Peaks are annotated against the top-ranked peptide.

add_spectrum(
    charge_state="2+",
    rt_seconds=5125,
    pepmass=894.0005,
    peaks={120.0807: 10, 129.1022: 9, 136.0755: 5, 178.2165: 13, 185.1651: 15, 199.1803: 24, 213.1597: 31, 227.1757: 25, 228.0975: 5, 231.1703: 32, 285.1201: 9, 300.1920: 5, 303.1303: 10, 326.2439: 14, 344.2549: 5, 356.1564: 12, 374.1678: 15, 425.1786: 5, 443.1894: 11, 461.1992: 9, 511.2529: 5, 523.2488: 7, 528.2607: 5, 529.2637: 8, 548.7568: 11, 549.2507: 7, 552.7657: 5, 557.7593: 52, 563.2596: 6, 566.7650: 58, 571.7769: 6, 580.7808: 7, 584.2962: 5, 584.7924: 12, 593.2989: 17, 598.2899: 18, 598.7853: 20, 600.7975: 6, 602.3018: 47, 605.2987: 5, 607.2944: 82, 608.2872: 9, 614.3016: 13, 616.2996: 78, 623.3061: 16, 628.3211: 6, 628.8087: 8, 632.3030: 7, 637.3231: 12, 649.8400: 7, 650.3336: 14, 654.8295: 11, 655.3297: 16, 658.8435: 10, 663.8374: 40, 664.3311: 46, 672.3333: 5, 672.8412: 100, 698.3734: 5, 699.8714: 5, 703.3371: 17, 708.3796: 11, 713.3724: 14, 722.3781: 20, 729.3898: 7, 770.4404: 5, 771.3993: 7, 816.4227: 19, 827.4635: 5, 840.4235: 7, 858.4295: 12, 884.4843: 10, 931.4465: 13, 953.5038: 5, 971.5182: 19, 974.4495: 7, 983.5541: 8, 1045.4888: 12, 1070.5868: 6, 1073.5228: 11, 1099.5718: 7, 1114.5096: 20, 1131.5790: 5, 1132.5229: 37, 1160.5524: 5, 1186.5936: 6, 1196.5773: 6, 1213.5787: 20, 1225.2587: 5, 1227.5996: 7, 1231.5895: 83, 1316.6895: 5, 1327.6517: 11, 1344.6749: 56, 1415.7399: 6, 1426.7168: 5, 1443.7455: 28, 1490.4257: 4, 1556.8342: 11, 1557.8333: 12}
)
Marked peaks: int LI-CO at 199.18, y2-H2O at 213.16, int LI at 227.18, b3-H2O at 228.10, y2 at 231.17, b4-H2O at 285.12, int SVL at 300.19, b4 at 303.13, y3-H2O at 326.24, y3 at 344.25, b5-H2O at 356.16, b5 at 374.17, b6-H2O at 443.19, b6 at 461.20, b12 2+ at 523.25, b13-H2O 2+ at 557.76, b13 2+ at 566.77, b14-H2O 2+ at 607.29, b14 2+ at 616.30, b15-H2O 2+ at 663.84, b15-NH3 2+ at 664.33, b15 2+ at 672.84, b9 at 703.34, b16-H2O 2+ at 713.37, b16 2+ at 722.38, b10 at 816.42, b11 at 931.45, b12 at 1045.49, b13-H2O at 1114.51, b13 at 1132.52, b14-H2O at 1213.58, b14 at 1231.59, a15 at 1316.69, b15-NH3 at 1327.65, b15 at 1344.67, a16 at 1415.74, b16-NH3 at 1426.72, b16 at 1443.75, b17 at 1556.83, b17 isotope at 1557.83
Plausible peptides:
* ASSGASGGKIDNSVLVLIV (very strong, 99%)
Calculated mass: 1785.9836 Da; Matched intensity: 66%; Bonds covered: 12 of 18; Protein: Apoptosis-inducing factor 1, mitochondrial (AIFM1, O95831); Location: 55-73; Measured neutral mass: 1785.986 Da

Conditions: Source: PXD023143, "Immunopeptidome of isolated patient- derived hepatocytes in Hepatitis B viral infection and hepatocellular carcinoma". The biological material was derived from Homo sapiens. The study maps HLA class I peptides presented by primary hepatocytes isolated from liver tissue of patients with HBV infection and/or hepatocellular carcinoma, to find HBV-derived and tumour-associated antigen peptides for immunotherapy. Hepatocytes from tumour-free and tumour tissues were isolated without perfusion, HLA-I complexes were immunoprecipitated, and the eluted peptides were identified by LC-MS/MS. Peptides analyzed as is, no protease digest. Spectra were recorded on Orbitrap Fusion Lumos using HCD fragmentation.